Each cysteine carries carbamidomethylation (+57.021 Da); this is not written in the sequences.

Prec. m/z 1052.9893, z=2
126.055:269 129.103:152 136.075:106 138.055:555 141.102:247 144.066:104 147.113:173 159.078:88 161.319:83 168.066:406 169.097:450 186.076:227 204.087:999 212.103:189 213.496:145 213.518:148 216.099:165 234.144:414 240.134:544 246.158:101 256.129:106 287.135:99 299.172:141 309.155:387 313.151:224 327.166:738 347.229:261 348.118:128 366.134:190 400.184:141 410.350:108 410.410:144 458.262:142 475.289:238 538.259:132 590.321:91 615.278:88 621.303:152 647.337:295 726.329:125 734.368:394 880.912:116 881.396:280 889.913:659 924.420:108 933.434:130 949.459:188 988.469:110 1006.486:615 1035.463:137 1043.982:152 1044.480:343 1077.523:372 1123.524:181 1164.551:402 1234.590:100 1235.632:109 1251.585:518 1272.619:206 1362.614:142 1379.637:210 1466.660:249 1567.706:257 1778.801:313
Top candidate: PAASPNTSQSSAGSQSGDQLSK
Conf.: 0.99
Close rivals: nothing close
Mass error: -1.3 ppm | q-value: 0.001 | Termini: one end was not made by the enzyme | Order not fixed by the main ion series: P1-A2, P5-N6, S14-Q15
What each peak is: 129.103 -> y1-H2O, 141.102 -> a2, 147.113 -> y1, 159.078 -> internal-AS, 169.097 -> b2, 212.103 -> internal-PN, 216.099 -> internal-NT, 234.144 -> y2, 240.134 -> b3, 256.129 -> internal-ASP, 299.172 -> a4, 309.155 -> b4-H2O, 313.151 -> internal-PNT, 327.166 -> b4, 347.229 -> y3, 400.184 -> internal-SPNT, 458.262 -> y4-NH3, 475.289 -> y4, 538.259 -> b6, 590.321 -> y5, 615.278 -> internal-PNTSQS, 621.303 -> b7-H2O, 647.337 -> y6, 734.368 -> y7, 880.912 -> y18-H2O 2+, 881.396 -> y18-NH3 2+, 889.913 -> y18 2+, 924.420 -> b10-NH3, 933.434 -> y19 2+, 949.459 -> y9, 988.469 -> y10-H2O, 1006.486 -> y10, 1043.982 -> parent-H2O 2+, 1044.480 -> parent-NH3 2+, 1077.523 -> y11, 1164.551 -> y12, 1251.585 -> y13, 1362.614 -> y14-NH3, 1379.637 -> y14, 1466.660 -> y15, 1567.706 -> y16, 1778.801 -> y18

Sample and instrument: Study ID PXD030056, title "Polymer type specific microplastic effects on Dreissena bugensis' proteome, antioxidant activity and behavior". The origin of the sample is Dreissena rostriformis bugensis. Sample conditions: material: digestive gland. Proteolysis was carried out with trypsin. What were the spectra measured on? Q Exactive HF-X.